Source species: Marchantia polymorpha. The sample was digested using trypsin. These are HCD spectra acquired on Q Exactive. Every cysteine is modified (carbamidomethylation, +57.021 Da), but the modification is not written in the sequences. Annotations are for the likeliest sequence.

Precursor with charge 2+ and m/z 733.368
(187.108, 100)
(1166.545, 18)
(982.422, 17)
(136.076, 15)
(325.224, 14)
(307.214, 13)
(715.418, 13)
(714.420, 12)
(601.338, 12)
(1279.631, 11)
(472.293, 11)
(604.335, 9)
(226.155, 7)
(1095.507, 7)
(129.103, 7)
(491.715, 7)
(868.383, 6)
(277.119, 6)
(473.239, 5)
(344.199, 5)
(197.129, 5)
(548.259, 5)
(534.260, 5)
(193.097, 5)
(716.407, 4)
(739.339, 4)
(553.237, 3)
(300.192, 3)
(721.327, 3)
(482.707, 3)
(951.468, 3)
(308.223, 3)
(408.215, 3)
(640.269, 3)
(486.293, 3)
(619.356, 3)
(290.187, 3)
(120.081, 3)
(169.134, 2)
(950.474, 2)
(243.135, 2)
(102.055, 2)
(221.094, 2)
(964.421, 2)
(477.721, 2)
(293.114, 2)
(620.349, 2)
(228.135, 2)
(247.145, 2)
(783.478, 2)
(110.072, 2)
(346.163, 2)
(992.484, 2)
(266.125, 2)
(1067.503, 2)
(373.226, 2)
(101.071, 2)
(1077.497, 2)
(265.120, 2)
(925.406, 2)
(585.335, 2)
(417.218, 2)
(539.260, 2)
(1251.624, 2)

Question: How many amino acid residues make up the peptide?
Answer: 16 amino acid residues.

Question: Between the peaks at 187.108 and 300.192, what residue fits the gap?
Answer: The residue mass of leucine or isoleucine (L/I) is 113.084, which matches the gap of 113.084.

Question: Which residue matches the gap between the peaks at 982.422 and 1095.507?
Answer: That is a gap of 113.085, so it matches leucine or isoleucine (L/I) (residue mass 113.084).

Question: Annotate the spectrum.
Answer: 101.071 [a2+], 102.055 [imm(E)], 110.072 [imm(H)], 187.108 [y2+], 228.135 [int(GGI)], 266.125 [b3+], 300.192 [y3+], 482.707 [b11-H2O++], 491.715 [b11++], 548.259 [b12++], 553.237 [b6+], 640.269 [b7+], 721.327 [b8-H2O+], 739.339 [b8+], 868.383 [b9+], 925.406 [b10+], 964.421 [b11-H2O+], 982.422 [b11+], 1077.497 [b12-H2O+], 1095.507 [b12+], 1166.545 [b13+], 1279.631 [b14+]

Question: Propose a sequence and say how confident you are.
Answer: GAHTADSVEGGIAIPA
Chance of being right: 99%

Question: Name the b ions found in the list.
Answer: b3, b6, b7, b8, b9, b10, b11, b12, b13 and b14.